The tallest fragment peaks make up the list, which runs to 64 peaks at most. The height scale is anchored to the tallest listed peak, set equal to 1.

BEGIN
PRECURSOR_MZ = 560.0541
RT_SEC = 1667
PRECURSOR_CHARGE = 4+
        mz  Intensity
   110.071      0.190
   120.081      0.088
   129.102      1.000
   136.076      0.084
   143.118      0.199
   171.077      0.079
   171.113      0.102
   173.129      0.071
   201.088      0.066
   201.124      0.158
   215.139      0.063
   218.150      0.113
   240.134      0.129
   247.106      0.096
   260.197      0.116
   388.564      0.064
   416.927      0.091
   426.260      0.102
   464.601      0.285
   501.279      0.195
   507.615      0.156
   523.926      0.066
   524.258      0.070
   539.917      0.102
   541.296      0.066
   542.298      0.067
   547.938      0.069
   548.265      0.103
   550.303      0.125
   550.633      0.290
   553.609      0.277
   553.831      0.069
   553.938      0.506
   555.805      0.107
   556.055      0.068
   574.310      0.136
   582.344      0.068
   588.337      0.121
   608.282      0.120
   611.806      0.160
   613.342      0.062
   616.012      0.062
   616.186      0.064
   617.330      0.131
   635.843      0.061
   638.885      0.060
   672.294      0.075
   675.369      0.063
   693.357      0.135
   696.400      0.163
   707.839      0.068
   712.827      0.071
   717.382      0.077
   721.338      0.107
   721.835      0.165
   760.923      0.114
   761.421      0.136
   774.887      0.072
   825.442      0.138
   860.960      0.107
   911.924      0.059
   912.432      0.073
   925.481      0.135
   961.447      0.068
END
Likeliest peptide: RKTDAKRLHGLDEEAEQKL [0.98]
Modified residues: none
Molecular formula: C94H161N31O32
Calculated monoisotopic mass: 2236.1924 Da
Bonds covered: 10 of 18
Species: Homo sapiens
Neutral mass: 2236.187 Da
Order not fixed by the main ion series: R1-D4, A5-H9, K18-L19
Peak labels: y2 = 260.197, y5 = 588.337, y6 = 717.382, y8 = 961.447, b4 = 501.279, b9(2+) = 553.831, b10(2+) = 582.344, b10(3+) = 388.564, b11(2+) = 638.885, b11(3+) = 426.260, b12(2+) = 696.400, b12(3+) = 464.601, b13(2+) = 760.923, b13(3+) = 507.615, b14(2+) = 825.442, b14(3+) = 550.633, b15(2+) = 860.960, b15(3+) = 574.310, b16(2+) = 925.481, b16(3+) = 617.330, parent-17(4+) = 555.805, H immonium = 110.071, parent-17(4+) iso1 = 556.055, b13(2+) iso1 = 761.421

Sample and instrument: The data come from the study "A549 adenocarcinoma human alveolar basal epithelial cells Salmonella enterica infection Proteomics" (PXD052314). Species in the dataset: Escherichia coli and Homo sapiens. Conditions of this sample: strain: A549; material: cells. The samples were not digested with a protease. Measured on Orbitrap Exploris 480 (HCD).